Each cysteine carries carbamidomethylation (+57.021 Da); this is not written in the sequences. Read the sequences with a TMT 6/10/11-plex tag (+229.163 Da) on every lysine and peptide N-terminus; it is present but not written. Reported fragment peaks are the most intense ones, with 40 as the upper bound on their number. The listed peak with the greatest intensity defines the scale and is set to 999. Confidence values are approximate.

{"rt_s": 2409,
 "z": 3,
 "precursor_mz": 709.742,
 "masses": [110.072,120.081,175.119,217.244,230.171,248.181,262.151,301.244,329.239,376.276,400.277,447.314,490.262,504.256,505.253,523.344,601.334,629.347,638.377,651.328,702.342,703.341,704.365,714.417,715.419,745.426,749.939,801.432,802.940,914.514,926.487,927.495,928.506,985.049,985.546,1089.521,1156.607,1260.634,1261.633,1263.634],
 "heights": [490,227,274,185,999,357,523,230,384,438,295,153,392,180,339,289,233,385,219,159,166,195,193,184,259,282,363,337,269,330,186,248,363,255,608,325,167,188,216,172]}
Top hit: ANVDKPGLVDDFK + a sodium ion in place of a proton (+21.982 Da) (site open) 40% or something else 60%
Ion assignments:
| m/z | ion |
|---|---|
| 120.081 | immonium F |
| 230.171 | cleaved tag |
| 376.276 | y1 |
| 523.344 | y2 |
| 638.377 | y3 |
| 651.328 | b4 |
| 745.426 | b10++ |
| 802.940 | b11++ |

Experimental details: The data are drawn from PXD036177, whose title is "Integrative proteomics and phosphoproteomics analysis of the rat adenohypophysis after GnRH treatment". The sample comes from Rattus norvegicus. Sample conditions: material: adenohypophysis; multiplexed conditions: negative control and GnRH (gonadorelin) treated. The proteins were cleaved with trypsin. Fragmentation was carried out by HCD, with Q Exactive HF as the instrument.